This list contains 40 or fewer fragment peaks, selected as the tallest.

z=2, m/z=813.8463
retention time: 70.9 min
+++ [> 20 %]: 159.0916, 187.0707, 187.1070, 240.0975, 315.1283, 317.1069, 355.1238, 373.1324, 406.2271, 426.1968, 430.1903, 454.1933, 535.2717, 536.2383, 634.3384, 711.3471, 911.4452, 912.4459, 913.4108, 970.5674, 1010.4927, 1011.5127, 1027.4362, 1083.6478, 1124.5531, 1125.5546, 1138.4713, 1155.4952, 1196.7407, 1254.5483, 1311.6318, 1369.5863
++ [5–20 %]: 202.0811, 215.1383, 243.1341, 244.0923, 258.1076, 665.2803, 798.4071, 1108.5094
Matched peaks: 536.2383 -> y4, 665.2803 -> y5 +E, 1027.4362 -> y8 +NTF, 1155.4952 -> y9 +Q, 1254.5483 -> y10 +V, 1369.5863 -> y11 +D, 258.1076 -> b2 +EQ, 373.1324 -> b3 +D, 1138.4713 -> y9-NH3, 240.0975 -> b2-H2O, 355.1238 -> b3-H2O, 454.1933 -> b4-H2O
Best hit: EQDVQNTFEEMEK, 0.99
Error: -6.1 ppm; Share of listed intensity explained: 37%; Backbone bonds with an ion: 6 of 12; Stretches of unproven order: E1-Q2, N6-F8, E10-K13
Further peaks fit a co-eluting peptide: ADQWNVNYVETSAK (2+), giving 187.0707 -> b2, 315.1283 -> b3, 406.2271 -> y4, 535.2717 -> y5, 634.3384 -> y6, 911.4452 -> y8, 1124.5531 -> y10

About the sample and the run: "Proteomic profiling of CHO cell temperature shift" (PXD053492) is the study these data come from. Material from Cricetulus griseus was analysed. Conditions of this sample: strain: CHO-K1 (monoclonal antibody producing); material: cells; medium: SFM-II; treatment: temperature shift to 31 °C. The proteins were cleaved with trypsin. The peptide ions were fragmented by HCD; the mass spectrometer was Orbitrap Eclipse.